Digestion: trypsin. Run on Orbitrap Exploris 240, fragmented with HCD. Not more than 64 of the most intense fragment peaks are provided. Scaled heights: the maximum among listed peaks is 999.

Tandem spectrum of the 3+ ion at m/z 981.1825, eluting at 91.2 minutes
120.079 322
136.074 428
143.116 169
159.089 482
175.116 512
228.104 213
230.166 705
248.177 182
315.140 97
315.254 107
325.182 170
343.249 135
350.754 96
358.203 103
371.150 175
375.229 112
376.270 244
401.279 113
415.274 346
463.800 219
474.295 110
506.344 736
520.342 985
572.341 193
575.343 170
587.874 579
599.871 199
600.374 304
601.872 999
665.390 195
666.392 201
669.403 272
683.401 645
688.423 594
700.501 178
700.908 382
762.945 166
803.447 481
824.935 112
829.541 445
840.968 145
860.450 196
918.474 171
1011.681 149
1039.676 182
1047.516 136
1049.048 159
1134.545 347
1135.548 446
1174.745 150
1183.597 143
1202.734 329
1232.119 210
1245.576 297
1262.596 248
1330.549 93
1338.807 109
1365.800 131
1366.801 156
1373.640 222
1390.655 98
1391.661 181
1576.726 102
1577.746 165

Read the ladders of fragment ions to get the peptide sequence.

The precursor has m/z 981.1825 and charge 3+, which gives a neutral mass of 2940.526 Da.

Here is the y series, read from the C-terminus and starting from water plus a proton (19.018):
y1 175.116: +156.098 = R
y3 375.229: +200.113 = tentatively L/I + S, or T + V, order unknown
y4 474.295: +99.066 = V
y5 575.343: +101.048 = T
y6 688.423: +113.080 = L/I
y7 803.447: +115.024 = D
y8 918.474: +115.027 = D
y9 1047.516: +129.042 = E
y10 1134.545: +87.029 = S
y11 1262.596: +128.051 = Q
y12 1390.655: +128.059 = Q
y13 1576.726: +186.071 = W
MH+ exceeds the last y ion by 1364.81, corresponding to a gap (residues unknown)

For the b series, read from the N-terminus and start from a proton (1.007):
b1 343.249: +342.242 = L/I with the terminal +229.16
b2 700.501: +357.252 = K(+229.16)
b3 829.541: +129.040 = E
b5 1039.676: +210.135 = tentatively L/I + P, order unknown
b6 1202.734: +163.058 = Y
b7 1365.800: +163.066 = Y

These singly charged ions give only part of the sequence: (tmt)-LK(tmt)E[gap 210.135]YYWQQSEDDLTV[gap 200.113]R. L stands for leucine or isoleucine, which have the same mass.

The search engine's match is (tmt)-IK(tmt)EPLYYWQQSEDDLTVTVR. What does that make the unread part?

PL weighs 210.137, for the gap of 210.135.
TV weighs 200.116, for the gap of 200.113.
The whole peptide comes to 2940.564 Da, against 2940.526 measured.

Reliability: very strong, 99%
Peaks accounted for: 601.872 (b_6++); 520.342 (b_5++); 230.166 (tag ion); 683.401 (b_7++); 688.423 (y_6); 175.116 (y_1); 159.089 (W immonium); 803.447 (y_7); 1135.548 (y_10 13C); 829.541 (b_3); 136.074 (Y immonium); 1134.545 (y_10); 415.274 (b_3++); 1202.734 (b_6); 1245.576 (y_11-NH3); 1262.596 (y_11); 1373.640 (y_12-NH3); 463.800 (b_4++); 1039.676 (b_5); 700.501 (b_2); 918.474 (y_8); 575.343 (y_5); 1366.801 (b_7 13C); 1174.745 (a_6); 1011.681 (a_5); 1047.516 (y_9); 343.249 (b_1); 1365.800 (b_7); 375.229 (y_3); 474.295 (y_4); 315.254 (a_1); 358.203 (y_3-NH3); 1576.726 (y_13); 1390.655 (y_12); 315.140 (int(WQ)); 350.754 (b_2++)